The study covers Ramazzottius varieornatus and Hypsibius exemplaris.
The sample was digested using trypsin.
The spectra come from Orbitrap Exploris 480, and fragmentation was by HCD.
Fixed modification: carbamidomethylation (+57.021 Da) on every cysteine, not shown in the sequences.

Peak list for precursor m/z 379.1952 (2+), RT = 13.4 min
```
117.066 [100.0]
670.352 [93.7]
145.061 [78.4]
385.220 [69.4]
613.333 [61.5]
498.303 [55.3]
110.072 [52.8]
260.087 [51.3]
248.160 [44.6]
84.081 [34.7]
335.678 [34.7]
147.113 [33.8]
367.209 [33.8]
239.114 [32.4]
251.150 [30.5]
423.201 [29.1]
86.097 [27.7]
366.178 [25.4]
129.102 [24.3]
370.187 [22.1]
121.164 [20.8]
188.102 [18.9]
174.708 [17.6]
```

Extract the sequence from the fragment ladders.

Precursor m/z 379.1952, charge 2+, neutral mass 756.376 Da.

Reading the y ions from the C-terminus, with water plus a proton (19.018) as the start:
y1 147.113: +128.095 = K
y2 248.160: +101.047 = T
y3 385.220: +137.060 = H
y4 498.303: +113.083 = L/I
y5 613.333: +115.030 = D
y6 670.352: +57.019 = G
What is left from the last y ion to MH+: 87.03 = S

Here is the b series, read from the N-terminus and starting from a proton (1.007):
b2 145.061: +144.054 = perhaps G + S (order unknown)
b3 260.087: +115.026 = D

The matching peptide is SGDIHTK; 756.377 Da is its calculated mass. The masses do not tell L from I, so that choice is not read from the ladders.

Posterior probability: 99%
Ions assigned: 117.066 is a2; 670.352 is y6; 145.061 is b2; 385.220 is y3; 613.333 is y5; 498.303 is y4; 110.072 is H immonium; 260.087 is b3; 248.160 is y2; 84.081 is K-NH3 immonium; 335.678 is y6^2; 147.113 is y1; 367.209 is y3-H2O; 239.114 is internal-HT; 251.150 is internal-IH; 423.201 is internal-GDIH; 86.097 is L/I immonium; 366.178 is internal-DIH; 129.102 is y1-H2O; 370.187 is prec-H2O^2